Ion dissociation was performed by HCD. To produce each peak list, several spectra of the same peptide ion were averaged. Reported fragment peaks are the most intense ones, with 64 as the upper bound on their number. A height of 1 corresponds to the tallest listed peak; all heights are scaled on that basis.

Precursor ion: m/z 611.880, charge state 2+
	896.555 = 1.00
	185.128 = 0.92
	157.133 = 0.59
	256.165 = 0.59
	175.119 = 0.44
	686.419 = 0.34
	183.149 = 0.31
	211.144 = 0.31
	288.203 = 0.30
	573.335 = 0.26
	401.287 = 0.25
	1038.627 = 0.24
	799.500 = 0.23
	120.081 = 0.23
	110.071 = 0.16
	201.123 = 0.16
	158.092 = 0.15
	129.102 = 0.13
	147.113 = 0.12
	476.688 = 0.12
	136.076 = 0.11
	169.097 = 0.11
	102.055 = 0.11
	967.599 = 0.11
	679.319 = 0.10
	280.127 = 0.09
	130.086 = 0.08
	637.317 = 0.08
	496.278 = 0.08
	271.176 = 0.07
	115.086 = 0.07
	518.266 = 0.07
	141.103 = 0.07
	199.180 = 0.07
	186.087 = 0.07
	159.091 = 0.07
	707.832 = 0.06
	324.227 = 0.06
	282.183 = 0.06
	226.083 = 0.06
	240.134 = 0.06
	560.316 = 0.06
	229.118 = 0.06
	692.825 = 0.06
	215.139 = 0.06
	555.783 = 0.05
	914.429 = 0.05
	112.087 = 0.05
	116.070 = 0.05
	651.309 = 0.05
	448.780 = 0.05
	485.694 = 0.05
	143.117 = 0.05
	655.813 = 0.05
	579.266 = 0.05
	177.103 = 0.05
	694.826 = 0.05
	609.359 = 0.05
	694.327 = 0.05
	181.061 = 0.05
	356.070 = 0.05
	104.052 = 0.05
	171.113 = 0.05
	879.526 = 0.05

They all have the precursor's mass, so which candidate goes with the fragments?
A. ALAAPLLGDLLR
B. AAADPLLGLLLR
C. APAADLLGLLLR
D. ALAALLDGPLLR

Choice A (ALAAPLLGDLLR). Matching b and y ions: 12 for A, 3 for B, 5 for C and 9 for D.

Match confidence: confident
Assigned peaks: y8 at 896.555, b2 at 185.128, a2 at 157.133, b3 at 256.165, y1 at 175.119, y6 at 686.419, int(PL-CO) at 183.149, int(PL) at 211.144, y2 at 288.203, y5 at 573.335, y3 at 401.287, y10 at 1038.627, y7 at 799.500, int(DL-CO) at 201.123, y1-NH3 at 158.092, int(AP) at 169.097, y9 at 967.599, int(PLLGD) at 496.278, y2-NH3 at 271.176, int(AP-CO) at 141.103, int(PLL) at 324.227, int(APL) at 282.183, int(AAP) at 240.134, int(DL) at 229.118, Imm-R-NH3 at 112.087, y8^2 at 448.780, int(LG-CO) at 143.117, int(PLLGDL) at 609.359, int(LG) at 171.113, y8-NH3 at 879.526